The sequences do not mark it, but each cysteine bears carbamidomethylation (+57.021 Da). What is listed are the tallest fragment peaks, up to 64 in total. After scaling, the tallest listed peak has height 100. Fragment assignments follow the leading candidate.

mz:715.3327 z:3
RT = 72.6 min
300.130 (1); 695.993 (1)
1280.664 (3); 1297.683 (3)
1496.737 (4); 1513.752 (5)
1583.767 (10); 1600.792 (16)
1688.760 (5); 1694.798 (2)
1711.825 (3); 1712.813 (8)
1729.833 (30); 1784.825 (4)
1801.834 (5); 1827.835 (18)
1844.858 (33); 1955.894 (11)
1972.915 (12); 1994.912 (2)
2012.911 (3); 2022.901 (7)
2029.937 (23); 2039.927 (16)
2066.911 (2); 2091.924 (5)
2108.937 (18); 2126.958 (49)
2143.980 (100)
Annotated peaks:
1297.683  y10
1513.752  y12
1600.792  y13
1729.833  y14
1844.858  y15
1972.915  y16
2029.937  y17
300.130  b3
1280.664  y10-NH3
1496.737  y12-NH3
1583.767  y13-NH3
1711.825  y14-H2O
1712.813  y14-NH3
1827.835  y15-NH3
1955.894  y16-NH3
2012.911  y17-NH3
2143.980  prec
Call: NGQDESSESNWQRPRPTR
Certainty: fairly high
Theoretical neutral mass: 2142.9791 Da
Error: -1.3 ppm
Share of listed intensity explained: 71%
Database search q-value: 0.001
Order not fixed by the main ion series: S7-E8, S9-R18

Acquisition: This one is from Physcomitrium patens. Digestion of the proteins employed trypsin. MS/MS acquired on LTQ Orbitrap Velos.